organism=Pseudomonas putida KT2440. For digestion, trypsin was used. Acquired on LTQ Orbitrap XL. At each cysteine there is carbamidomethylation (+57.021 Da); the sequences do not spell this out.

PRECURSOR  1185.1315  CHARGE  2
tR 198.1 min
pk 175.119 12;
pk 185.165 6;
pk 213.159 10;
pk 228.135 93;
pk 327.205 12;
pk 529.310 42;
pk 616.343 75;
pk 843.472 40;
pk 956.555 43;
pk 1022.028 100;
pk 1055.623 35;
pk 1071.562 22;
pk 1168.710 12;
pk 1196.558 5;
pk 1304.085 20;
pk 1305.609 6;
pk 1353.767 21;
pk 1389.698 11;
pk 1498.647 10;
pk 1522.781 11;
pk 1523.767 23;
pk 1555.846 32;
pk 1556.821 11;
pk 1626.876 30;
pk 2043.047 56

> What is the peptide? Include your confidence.
VQVPDGFASDGQIVLNISPSAVR
How sure: 0.99

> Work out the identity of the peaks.
175.119 (y1), 185.165 (internal IV-CO), 213.159 (internal IV), 228.135 (b2), 327.205 (b3), 529.310 (y5), 616.343 (y6), 843.472 (y8), 956.555 (y9), 1022.028 (y20 2+), 1055.623 (y10), 1071.562 (y21 2+), 1168.710 (y11), 1353.767 (y13), 1555.846 (y15), 1626.876 (y16), 2043.047 (y20)